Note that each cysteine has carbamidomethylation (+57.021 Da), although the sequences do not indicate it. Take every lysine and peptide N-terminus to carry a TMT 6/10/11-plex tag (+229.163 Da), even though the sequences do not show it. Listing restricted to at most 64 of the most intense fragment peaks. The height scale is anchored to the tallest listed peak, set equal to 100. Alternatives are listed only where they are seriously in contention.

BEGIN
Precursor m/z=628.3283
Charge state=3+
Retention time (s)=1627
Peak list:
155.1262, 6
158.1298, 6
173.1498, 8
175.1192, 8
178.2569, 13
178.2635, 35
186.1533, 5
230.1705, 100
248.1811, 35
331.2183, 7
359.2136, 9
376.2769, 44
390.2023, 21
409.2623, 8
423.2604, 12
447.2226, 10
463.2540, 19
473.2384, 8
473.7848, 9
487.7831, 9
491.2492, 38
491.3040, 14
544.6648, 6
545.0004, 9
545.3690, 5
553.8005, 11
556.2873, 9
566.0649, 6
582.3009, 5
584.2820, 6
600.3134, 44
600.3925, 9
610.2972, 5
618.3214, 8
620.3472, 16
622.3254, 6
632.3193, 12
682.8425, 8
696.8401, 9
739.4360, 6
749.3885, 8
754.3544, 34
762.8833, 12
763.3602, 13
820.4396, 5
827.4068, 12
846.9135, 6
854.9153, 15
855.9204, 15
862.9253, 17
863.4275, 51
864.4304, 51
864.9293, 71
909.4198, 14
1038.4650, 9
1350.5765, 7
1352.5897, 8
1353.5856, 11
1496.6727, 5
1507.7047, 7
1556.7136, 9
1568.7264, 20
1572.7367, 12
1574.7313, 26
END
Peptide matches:
1. EKEECEEDK (confidence 0.99)
Molecular formula: C70[13C]12H134N15[15N]3O29S
Monoisotopic mass: 1881.9598 Da
Mass error: +1.7 ppm
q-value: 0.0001
Order not fixed by the main ion series: K2-E3
Assigned peaks: [(230.1705, "tag ion"), (331.2183, "a1"), (359.2136, "b1"), (376.2769, "y1"), (423.2604, "b3^2+"), (487.7831, "b4^2+"), (491.3040, "y2"), (620.3472, "y3"), (622.3254, "prec-18^3+"), (632.3193, "b6^2+"), (696.8401, "b7^2+"), (749.3885, "y4"), (754.3544, "b8^2+"), (762.8833, "y8^2+"), (909.4198, "y5"), (1038.4650, "y6"), (1507.7047, "b8")]

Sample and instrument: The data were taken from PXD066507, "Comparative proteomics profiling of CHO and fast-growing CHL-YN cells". The sample analysed here came from Cricetulus griseus. The peptides result from digestion with trypsin. Instrument = Orbitrap Fusion Lumos; fragmentation = HCD.